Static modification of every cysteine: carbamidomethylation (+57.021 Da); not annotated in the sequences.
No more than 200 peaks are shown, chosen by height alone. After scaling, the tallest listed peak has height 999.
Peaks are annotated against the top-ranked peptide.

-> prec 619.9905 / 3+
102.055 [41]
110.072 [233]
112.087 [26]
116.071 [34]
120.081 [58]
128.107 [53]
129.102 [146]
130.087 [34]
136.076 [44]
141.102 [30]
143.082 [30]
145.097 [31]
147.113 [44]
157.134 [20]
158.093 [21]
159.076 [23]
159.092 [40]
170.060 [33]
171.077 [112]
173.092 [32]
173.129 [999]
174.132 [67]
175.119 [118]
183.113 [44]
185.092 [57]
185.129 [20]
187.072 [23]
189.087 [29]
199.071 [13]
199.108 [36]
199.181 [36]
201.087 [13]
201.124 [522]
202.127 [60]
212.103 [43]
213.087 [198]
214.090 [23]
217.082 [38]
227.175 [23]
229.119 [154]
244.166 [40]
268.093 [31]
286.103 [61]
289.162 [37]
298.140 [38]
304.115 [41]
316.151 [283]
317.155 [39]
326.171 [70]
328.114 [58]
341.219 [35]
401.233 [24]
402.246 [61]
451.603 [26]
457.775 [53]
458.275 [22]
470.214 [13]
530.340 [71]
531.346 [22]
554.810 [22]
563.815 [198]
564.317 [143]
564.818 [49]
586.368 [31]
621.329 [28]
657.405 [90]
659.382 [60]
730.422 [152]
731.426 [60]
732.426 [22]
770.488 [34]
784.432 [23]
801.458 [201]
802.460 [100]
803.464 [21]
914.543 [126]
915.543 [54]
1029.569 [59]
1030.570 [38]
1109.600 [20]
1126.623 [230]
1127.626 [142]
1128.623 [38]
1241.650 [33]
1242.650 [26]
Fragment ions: 175.119: y1 +R | 289.162: y2 +N | 402.246: y3 +I | 530.340: y4 +K | 659.382: y5 +E | 730.422: y6 +A | 801.458: y7 +A | 401.233: y7++ | 914.543: y8 +L | 457.775: y8++ | 1029.569: y9 +D | 1126.623: y10 +P | 563.815: y10++ | 1241.650: y11 +D | 201.124: b2 +SL | 316.151: b3 +D | 158.093: y1-NH3 | 784.432: y7-NH3 | 1109.600: y10-NH3 | 554.810: y10-H2O++ | 183.113: b2-H2O | 298.140: b3-H2O | 173.129: a2 | 143.082: internal AA | 157.134: internal LA-CO | 171.077: internal ST-H2O | 173.092: internal AE-CO | 185.092: internal DP-CO | 185.129: internal LA | 189.087: internal ST | 199.071: internal TD-H2O | 201.087: internal AE | 213.087: internal DP | 217.082: internal TD | 229.119: internal LD | 286.103: internal STD-H2O | 304.115: internal STD | 326.171: internal PDL | 328.114: internal DPD | 102.055: immonium E | 112.087: immonium R-NH3 | 174.132: a2 iso1 | 202.127: b2 iso1 | 214.090: internal DP iso1 | 317.155: b3 iso1 | 458.275: y8++ iso1 | 531.346: y4 iso1 | 564.317: y10++ iso1 | 564.818: y10++ iso2 | 731.426: y6 iso1 | 732.426: y6 iso2 | 802.460: y7 iso1 | 803.464: y7 iso2 | 915.543: y8 iso1 | 1030.570: y9 iso1 | 1127.626: y10 iso1 | 1128.623: y10 iso2 | 1242.650: y11 iso1
Peptide call: SLDLSTDPDLAAEKINR (99%)
Elemental formula: C78H132N22O30 | Calculated mass: 1856.9480 Da | Share of listed intensity explained: 81% | Bond coverage: 13 of 16 | From protein: Angiotensinogen (AGT, F6W4R2)

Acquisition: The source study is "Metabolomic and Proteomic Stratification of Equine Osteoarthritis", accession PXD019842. The material is from Equus caballus. Digestion enzyme: trypsin. Mass spectrometer: Q Exactive.